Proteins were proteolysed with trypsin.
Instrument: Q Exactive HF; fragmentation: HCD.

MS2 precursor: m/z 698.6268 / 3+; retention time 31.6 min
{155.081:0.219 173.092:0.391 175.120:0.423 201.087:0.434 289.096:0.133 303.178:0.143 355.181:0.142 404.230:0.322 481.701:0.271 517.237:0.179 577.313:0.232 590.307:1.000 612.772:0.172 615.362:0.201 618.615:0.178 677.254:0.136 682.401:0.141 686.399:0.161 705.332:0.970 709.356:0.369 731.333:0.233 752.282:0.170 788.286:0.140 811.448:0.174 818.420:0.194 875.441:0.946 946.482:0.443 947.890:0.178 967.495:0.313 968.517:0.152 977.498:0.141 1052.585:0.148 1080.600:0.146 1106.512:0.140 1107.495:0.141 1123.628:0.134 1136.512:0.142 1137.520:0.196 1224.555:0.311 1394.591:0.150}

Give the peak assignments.
a2 173.092, y1 175.120, b2 201.087, int. C[+57.0215]Q 289.096, y3 303.178, y4 404.230, y5 590.307, y6 705.332, y7 818.420, y8 875.441, y9 946.482, y10 1106.512, y12 1394.591

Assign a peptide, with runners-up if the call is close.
{"AETTC[+57.0215]HC[+57.0215]QC[+57.0215]AGIDWTGAR": "99%"}

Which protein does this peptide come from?
Resistin (RETN, Q6QR67), residues 85 to 102.

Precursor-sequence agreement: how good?
Theoretical m/z 698.6244; mass error +3.5 ppm.

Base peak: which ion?
Peak m/z 590.307 -> y5: the last 5 residues (WTGAR), charge 1+.